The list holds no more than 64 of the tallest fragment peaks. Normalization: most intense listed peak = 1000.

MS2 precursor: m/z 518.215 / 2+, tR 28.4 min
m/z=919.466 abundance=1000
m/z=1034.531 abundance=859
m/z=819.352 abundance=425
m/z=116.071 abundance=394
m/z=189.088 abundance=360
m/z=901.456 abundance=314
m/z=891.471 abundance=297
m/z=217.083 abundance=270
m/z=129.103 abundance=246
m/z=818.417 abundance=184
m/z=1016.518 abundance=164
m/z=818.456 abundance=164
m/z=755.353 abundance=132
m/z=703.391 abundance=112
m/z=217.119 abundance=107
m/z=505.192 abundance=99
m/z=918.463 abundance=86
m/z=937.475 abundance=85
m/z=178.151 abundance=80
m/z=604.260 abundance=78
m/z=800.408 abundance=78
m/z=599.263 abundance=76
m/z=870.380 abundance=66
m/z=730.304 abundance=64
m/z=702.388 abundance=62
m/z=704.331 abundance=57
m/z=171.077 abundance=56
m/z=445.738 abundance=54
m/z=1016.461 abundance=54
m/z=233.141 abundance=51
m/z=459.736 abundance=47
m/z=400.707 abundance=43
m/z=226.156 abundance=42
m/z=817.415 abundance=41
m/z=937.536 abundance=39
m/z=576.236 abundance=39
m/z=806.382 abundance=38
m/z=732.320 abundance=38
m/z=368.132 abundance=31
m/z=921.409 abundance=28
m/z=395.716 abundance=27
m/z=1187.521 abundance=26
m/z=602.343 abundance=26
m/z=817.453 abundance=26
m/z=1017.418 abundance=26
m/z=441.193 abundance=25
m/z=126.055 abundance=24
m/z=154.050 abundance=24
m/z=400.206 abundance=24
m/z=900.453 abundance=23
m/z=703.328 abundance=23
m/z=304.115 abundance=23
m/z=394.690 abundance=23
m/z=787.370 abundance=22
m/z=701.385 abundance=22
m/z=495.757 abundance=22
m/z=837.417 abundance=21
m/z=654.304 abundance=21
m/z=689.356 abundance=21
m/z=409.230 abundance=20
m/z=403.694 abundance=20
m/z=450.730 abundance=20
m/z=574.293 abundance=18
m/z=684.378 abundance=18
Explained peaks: y3 = 368.132 | y4 = 505.192 | y5 = 604.260 | y6 = 732.320 | y7 = 819.352 | b2 = 217.083 | b3 = 304.115 | y4-CH4SO = 441.193 | y7-CH4SO = 755.353 | a2 = 189.088
Shortlist:
1. SESQVHM[+15.9949]MA (55%)
2. SESQVHMM[+15.9949]A (40%)
These differ only in where the modification sits.
Source protein: A-kinase anchor protein 12 (AKAP12, Q02952); Location: 885-893

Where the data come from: The analysed material came from Homo sapiens. The sample: strain: HCT116; material: colon cancer cells. Prep note: protease digestion skipped. What were the spectra measured on? Orbitrap Fusion Lumos.